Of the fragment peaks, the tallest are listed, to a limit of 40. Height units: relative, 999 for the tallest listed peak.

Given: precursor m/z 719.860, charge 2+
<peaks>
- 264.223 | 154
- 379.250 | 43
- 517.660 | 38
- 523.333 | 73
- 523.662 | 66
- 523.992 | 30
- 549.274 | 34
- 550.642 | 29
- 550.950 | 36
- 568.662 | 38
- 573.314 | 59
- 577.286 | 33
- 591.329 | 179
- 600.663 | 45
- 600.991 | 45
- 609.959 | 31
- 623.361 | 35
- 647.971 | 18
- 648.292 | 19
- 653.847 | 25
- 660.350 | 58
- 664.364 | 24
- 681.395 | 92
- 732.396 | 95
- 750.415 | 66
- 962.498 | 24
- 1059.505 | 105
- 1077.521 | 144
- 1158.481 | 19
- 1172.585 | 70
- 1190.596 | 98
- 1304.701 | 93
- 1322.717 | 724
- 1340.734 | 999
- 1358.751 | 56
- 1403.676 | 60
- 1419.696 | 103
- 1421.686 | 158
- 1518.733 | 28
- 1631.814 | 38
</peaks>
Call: QR[Label:13C(6)]EEK[Label:2H(4)]S[Phospho]PDDLK[Label:2H(4)] (confidence 99%)
Bonds covered: 5 of 10; Protein match: M-phase phosphoprotein 8 (MPHOSPH8, Q99549); Species: Homo sapiens
Peak identities:
* 591.329 = y5
* 264.223 = y2
* 1077.521 = b9-H3PO4
* 681.395 = b5
* 750.415 = b6-H3PO4
* 573.314 = y5-H2O
* 660.350 = y6-H3PO4
* 379.250 = y3
* 549.274 = b4
* 962.498 = b8-H3PO4
* 664.364 = b5-NH3
* 1158.481 = b9-NH3

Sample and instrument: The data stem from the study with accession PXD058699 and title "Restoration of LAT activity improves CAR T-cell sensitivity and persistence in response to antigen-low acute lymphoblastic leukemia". The sample material stems from Homo sapiens. The peptides come from proteins digested with trypsin. Note that the instrument was Q Exactive HF-X. Note that fragments of known charge are reported as if singly charged.